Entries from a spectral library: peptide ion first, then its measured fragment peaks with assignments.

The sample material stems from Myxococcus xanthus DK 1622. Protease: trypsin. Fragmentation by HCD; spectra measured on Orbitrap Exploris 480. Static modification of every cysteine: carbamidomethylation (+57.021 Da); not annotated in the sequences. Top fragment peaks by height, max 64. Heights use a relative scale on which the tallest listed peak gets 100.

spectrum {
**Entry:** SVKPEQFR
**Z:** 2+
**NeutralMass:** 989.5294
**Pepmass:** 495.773
m/z (Th);intensity (%);ion
254.078;1.9;
258.107;1.6;internal EQ
264.144;1.8;
267.110;1.2;
272.087;2.3;
275.126;1.5;
278.659;1.1;
282.642;3.1;
284.126;1.1;
292.141;3.4;
293.137;1.2;
338.183;7.8;
338.675;4.5;y5++
340.151;3.2;
351.172;6.3;
355.164;1.2;internal PEQ
366.179;1.2;
367.181;4.6;
373.134;1.5;
379.684;2.0;
384.210;1.3;
385.258;1.2;
394.210;6.4;y6-NH3++
396.167;1.4;
402.722;32.0;y6++
428.210;22.8;
439.212;3.7;
450.250;3.6;y3
451.260;1.2;
453.210;1.5;
459.255;1.9;
467.234;2.8;
468.297;2.7;
469.728;1.0;
478.219;1.0;
478.734;5.8;
486.740;2.2;
487.251;2.0;
490.232;8.8;
490.568;4.2;
504.240;3.9;
513.238;1.2;
522.247;1.8;
556.308;2.5;
560.353;1.2;
564.278;27.4;
565.766;2.4;
579.292;3.3;y4
596.270;1.8;
605.269;1.1;
606.339;2.0;
614.275;2.5;
623.277;3.6;
659.317;2.5;y5-NH3
676.342;100.0;y5
701.335;2.6;
707.384;3.1;
758.356;5.2;
768.353;5.3;
804.436;16.1;y6
818.409;1.2;
836.431;2.0;
855.411;16.1;
956.455;1.2;
}
ID confidence: 0.95